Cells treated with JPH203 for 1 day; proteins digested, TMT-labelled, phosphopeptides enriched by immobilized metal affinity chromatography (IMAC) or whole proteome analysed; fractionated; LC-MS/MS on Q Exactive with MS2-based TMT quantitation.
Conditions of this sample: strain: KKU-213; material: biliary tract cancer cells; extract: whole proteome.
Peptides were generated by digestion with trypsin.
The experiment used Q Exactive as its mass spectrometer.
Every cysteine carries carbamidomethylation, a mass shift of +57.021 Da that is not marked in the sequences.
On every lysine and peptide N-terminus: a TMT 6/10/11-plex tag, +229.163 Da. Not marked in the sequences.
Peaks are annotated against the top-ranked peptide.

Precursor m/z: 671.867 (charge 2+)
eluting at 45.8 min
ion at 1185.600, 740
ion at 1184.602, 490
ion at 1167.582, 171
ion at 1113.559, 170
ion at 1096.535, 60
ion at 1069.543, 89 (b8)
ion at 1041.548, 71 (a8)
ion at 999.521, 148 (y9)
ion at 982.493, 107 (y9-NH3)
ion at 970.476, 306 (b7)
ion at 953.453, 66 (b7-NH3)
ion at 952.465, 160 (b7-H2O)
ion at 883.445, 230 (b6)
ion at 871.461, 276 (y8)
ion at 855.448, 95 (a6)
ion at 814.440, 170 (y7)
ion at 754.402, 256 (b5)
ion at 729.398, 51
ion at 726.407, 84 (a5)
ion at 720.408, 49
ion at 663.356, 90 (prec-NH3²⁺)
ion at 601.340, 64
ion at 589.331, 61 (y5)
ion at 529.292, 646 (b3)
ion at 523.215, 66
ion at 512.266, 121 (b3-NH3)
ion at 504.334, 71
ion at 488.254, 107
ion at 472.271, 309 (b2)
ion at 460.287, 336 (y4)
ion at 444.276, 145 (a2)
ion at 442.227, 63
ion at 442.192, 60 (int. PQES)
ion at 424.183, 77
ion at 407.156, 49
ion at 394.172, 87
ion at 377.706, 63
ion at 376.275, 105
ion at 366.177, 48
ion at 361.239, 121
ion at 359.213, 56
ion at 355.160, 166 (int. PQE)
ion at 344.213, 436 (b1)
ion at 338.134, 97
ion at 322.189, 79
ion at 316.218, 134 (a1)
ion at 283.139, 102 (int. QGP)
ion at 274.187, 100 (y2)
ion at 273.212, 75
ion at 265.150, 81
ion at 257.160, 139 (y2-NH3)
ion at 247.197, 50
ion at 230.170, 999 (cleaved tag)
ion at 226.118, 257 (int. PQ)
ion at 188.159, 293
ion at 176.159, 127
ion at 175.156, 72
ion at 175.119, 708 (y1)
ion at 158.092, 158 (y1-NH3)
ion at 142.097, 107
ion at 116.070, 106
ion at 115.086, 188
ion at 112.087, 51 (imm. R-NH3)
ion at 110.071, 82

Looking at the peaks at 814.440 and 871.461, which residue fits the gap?
The spacing of 57.021 matches glycine (G), whose residue mass is 57.021.

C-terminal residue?
Arginine [R].

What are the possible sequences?
NQGPQESVVR
ID confidence: 0.99
Other possibilities: none

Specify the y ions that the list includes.
y1, y2, y4, y5, y7, y8 and y9.

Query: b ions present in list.
b1, b2, b3, b5, b6, b7 and b8.